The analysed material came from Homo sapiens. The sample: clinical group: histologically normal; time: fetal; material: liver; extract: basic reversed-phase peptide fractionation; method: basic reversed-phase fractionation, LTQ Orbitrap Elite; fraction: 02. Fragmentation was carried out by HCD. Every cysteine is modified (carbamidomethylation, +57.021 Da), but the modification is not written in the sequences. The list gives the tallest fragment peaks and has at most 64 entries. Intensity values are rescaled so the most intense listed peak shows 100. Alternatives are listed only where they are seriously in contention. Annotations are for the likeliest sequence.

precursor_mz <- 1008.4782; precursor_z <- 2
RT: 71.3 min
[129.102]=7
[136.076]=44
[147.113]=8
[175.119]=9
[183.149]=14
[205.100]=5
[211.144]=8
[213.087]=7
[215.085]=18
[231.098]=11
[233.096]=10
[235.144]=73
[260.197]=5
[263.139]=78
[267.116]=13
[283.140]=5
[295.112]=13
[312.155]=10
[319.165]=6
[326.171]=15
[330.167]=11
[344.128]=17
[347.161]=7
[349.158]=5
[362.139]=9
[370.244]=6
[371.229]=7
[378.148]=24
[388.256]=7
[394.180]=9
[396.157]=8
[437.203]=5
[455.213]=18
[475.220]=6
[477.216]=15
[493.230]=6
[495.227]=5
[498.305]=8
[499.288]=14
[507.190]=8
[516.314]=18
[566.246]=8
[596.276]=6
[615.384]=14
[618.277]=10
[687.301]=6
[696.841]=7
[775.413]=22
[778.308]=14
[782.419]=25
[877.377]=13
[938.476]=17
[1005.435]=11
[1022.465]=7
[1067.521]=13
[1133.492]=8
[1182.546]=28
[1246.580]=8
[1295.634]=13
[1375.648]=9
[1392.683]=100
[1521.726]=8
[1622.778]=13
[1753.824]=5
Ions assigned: 129.102 y1-H2O | 136.076 Imm-Y | 147.113 y1 | 183.149 int PI-CO | 205.100 int MT-CO | 211.144 int PI | 213.087 int TE-H2O | 215.085 int MT-H2O | 231.098 int TE | 233.096 int MT | 235.144 a2 | 260.197 y2 | 263.139 b2 | 267.116 int YM-CO | 295.112 int YM | 326.171 int PID | 344.128 int MTE-H2O | 362.139 int MTE | 370.244 y3-H2O | 371.229 y3-NH3 | 378.148 int YMT-H2O | 388.256 y3 | 394.180 b3 | 396.157 int YMT | 455.213 int EPID | 477.216 b4-H2O | 495.227 b4 | 498.305 y4-H2O | 499.288 y4-NH3 | 516.314 y4 | 615.384 y5 | 618.277 int PIDEY | 696.841 y11++ | 775.413 y6 | 778.308 int PIDEYC | 938.476 y7 | 1067.521 y8 | 1182.546 y9 | 1295.634 y10 | 1375.648 y11-NH3 | 1392.683 y11 | 1521.726 y12 | 1622.778 y13 | 1753.824 y14
Best match: VYMTEPIDEYCVQQLK
Assignment confidence: firm, 99%
Other contenders: none
Chemical formula: C89H138N20O29S2
Calculated mass: 2014.9380 Da
Error: +1.9 ppm
Matched intensity: 82%
Bond coverage: 14 of 15
Precursor neutral mass: 2014.942 Da
Residues whose order the peaks leave open: V1-Y2